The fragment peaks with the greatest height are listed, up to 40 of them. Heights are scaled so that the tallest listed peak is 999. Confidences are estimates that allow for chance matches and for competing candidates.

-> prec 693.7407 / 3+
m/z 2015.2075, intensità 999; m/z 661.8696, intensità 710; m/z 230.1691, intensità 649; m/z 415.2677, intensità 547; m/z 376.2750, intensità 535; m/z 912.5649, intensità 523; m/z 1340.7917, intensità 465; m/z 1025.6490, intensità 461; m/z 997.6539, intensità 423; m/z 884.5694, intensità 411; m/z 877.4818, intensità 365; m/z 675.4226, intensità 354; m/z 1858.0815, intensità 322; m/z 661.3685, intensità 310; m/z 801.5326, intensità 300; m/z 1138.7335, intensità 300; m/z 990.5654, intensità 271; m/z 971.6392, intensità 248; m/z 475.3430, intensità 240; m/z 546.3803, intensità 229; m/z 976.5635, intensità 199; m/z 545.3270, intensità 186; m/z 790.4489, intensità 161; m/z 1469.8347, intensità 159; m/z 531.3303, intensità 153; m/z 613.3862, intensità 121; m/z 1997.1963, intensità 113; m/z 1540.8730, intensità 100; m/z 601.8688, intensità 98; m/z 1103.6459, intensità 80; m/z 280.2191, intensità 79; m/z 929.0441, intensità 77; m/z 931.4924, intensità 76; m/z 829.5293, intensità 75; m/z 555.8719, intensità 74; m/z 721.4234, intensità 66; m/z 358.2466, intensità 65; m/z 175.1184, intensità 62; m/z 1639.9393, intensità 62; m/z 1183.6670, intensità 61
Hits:
1. [TMT6plex]-K[TMT6plex]QNM[Oxidation]ILSDEAVK[TMT6plex] (0.99)
PTMs: a TMT 6/10/11-plex tag on the N-terminus, a TMT 6/10/11-plex tag on K1, oxidation on M4 and a TMT 6/10/11-plex tag on K12
Formula: C82[13C]12H162N19[15N]3O27S
Error: -0.5 ppm
Share of listed intensity explained: 60%
Bonds covered: 10 of 11
Protein: Transport and Golgi organization protein 1 homolog (Mia3, Q8BI84)
Position in protein: 1280-1291
Order taken from the database: K1-Q2
Fragment ions:
- 230.1691: whole tag
- 358.2466: b2++
- 376.2750: y1
- 415.2677: b3++
- 475.3430: y2
- 545.3270: b5++
- 546.3803: y3
- 601.8688: b6++
- 675.4226: y4
- 790.4489: y5
- 801.5326: a3
- 829.5293: b3
- 877.4818: y6
- 912.5649: b4-CH4SO
- 976.5635: b4
- 990.5654: y7
- 1025.6490: b5-CH4SO
- 1103.6459: y8
- 1138.7335: b6-CH4SO
- 1340.7917: b8-CH4SO
- 1469.8347: b9-CH4SO
- 1540.8730: b10-CH4SO
- 1639.9393: b11-CH4SO

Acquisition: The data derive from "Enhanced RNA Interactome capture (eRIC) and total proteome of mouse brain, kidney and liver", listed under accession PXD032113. Organism(s): Mus musculus. Sample details: strain: C57BL/6J; genotype: wild type. The peptides result from digestion with trypsin. Run on Orbitrap Fusion Lumos.